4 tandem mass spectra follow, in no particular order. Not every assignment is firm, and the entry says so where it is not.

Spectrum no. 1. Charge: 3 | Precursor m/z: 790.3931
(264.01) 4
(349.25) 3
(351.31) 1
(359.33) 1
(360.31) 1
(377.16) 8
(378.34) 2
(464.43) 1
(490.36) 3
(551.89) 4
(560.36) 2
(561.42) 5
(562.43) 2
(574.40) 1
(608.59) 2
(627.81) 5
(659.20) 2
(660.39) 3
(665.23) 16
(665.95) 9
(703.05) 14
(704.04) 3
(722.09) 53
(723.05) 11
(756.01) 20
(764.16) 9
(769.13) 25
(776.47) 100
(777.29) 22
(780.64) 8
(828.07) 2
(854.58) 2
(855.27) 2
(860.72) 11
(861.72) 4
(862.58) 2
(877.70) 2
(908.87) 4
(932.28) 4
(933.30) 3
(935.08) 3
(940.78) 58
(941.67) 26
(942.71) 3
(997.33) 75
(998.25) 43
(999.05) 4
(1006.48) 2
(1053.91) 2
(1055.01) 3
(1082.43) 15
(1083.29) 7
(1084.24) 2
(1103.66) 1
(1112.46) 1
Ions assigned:
| m/z | ion |
|---|---|
| 560.36 | y5 |
| 551.89 | y9++ |
| 860.72 | y14++ |
| 940.78 | y15++ +C(cam) |
| 997.33 | y16++ +I |
| 1082.43 | y18++ +GI |
| 264.01 | b2 +(carb)-YG |
| 377.16 | b3 +I |
| 490.36 | b4 +I |
| 703.05 | b11++ |
| 349.25 | a3 |
| 769.13 | a6 |
| 665.23 | y16+++ or y11++ |
| 722.09 | y12++ or y18+++ |
| 378.34 | b3 iso1 |
Putative IDs: {"(carb)-YGIIC(cam)M(ox)EDLIHEIYTVGKR": "85%"}

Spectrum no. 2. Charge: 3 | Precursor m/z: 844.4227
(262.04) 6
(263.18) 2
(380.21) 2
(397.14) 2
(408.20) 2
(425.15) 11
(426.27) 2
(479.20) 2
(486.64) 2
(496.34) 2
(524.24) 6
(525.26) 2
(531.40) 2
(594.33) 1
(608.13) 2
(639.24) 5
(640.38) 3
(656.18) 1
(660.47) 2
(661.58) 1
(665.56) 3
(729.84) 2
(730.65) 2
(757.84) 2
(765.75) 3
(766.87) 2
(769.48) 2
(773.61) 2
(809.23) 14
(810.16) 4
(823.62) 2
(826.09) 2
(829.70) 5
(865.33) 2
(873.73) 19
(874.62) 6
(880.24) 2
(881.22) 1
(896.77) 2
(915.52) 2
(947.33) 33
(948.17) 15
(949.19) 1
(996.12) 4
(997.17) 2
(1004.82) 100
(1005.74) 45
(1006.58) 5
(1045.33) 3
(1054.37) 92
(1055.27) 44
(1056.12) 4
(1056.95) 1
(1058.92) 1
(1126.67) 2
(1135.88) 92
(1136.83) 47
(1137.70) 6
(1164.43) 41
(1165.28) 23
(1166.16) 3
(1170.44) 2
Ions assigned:
| m/z | ion |
|---|---|
| 531.40 | y5 |
| 665.56 | y12++ |
| 765.75 | y14++ +AE |
| 809.23 | y15++ +S |
| 873.73 | y16++ +E |
| 947.33 | y17++ +F |
| 1004.82 | y18++ +D |
| 1054.37 | y19++ +V |
| 1135.88 | y20++ +Y |
| 1164.43 | y21++ +G |
| 262.04 | b2 +(cam)-FG |
| 425.15 | b3 +Y |
| 524.24 | b4 +V |
| 639.24 | b5 +D |
| 426.27 | b3 iso1 |
| 525.26 | b4 iso1 |
| 640.38 | b5 iso1 |
Putative IDs: {"(cam)-FGYVDFESAEDLEKALELTGLK": "85%"}

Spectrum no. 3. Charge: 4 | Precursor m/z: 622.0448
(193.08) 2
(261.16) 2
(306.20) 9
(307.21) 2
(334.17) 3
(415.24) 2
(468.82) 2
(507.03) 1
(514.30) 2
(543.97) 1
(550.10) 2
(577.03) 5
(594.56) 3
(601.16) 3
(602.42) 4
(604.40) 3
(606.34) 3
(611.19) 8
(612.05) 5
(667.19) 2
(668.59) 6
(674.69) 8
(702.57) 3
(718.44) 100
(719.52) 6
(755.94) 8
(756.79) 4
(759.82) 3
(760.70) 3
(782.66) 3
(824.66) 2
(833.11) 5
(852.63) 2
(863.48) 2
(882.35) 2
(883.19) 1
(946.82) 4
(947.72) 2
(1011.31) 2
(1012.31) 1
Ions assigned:
| m/z | ion |
|---|---|
| 702.57 | y11++ |
| 759.82 | y12++ +D |
| 550.10 | y13+++ +E |
| 1011.31 | y16++ +EED |
| 674.69 | y16+++ |
| 718.44 | y17+++ +M |
| 755.94 | y18+++ +L |
| 334.17 | b2 +(cam)-YL |
| 193.08 | a1 |
| 306.20 | a2 |
Putative IDs: {"(cam)-YLMEEDEDAYKKQFSQYIK": "75%", "YLM(cam)EEDEDAYKKQFSQYIK": "5%"}
Same sequence; the site is what is uncertain.

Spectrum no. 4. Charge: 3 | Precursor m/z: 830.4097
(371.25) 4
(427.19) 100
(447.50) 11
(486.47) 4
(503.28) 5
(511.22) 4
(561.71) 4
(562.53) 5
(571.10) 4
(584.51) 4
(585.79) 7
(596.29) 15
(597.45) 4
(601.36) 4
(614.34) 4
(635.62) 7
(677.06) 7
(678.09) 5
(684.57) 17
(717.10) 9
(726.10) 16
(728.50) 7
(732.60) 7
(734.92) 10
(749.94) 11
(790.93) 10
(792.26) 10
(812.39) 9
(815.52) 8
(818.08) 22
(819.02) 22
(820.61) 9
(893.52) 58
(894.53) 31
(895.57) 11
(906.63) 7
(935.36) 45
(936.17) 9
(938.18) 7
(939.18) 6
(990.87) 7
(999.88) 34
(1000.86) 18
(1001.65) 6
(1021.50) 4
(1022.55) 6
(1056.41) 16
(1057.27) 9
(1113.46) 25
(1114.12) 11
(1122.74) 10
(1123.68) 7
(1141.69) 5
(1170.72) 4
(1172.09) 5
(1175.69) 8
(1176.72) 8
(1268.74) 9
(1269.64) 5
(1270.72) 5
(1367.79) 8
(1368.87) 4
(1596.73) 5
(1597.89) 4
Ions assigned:
| m/z | ion |
|---|---|
| 596.29 | y5 |
| 893.52 | y8 +PTV |
| 447.50 | y8++ |
| 1021.50 | y9 +Q |
| 1122.74 | y10 +T |
| 1268.74 | b11 |
| 1367.79 | b12 +V |
| 684.57 | b12++ |
| 734.92 | b13++ +T |
| 1596.73 | b14 +Q |
| 1172.09 | b21++ |
| 728.50 | b7-H3PO4 |
| 815.52 | b8-H3PO4 |
| 1170.72 | b11-H3PO4 |
| 635.62 | b12-H3PO4++ |
| 726.10 | b13-H2O++ |
| 749.94 | b14-H3PO4++ |
| 597.45 | y5 iso1 |
| 894.53 | y8 iso1 |
| 1123.68 | y10 iso1 |
| 1368.87 | b12 iso1 |
| 1597.89 | b14 iso1 |
Putative IDs: {"LLDFGS(ph)LSNLQVTQPTVGMNFK": "60%", "LLDFGSLS(ph)NLQVTQPTVGMNFK": "25%"}
Same sequence; the site is what is uncertain.

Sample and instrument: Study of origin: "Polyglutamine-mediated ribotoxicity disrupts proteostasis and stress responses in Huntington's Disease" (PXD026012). The study's record names Homo sapiens and Mus musculus. The study asks how polyglutamine-expanded huntingtin disrupts translation, leading to ribosome pausing, collisions and eIF5A depletion in Huntington's disease models. Proteomics was done on isolated polysomes, including RNase-digested polysomes, and on detergent-resistant aggregate fractions from HD mouse brain and cultured cells. Polysome or detergent-resistant aggregate proteins precipitated with methanol-chloroform, reduced, alkylated and trypsin digested in urea. Peptides were separated by nanoLC on a C18 EASY-Spray column and analysed by data-dependent MS/MS on a Q Exactive Plus or Orbitrap Elite. Proteolysis was carried out with trypsin. Fragments were measured at unit resolution, so match them within 0.5 m/z.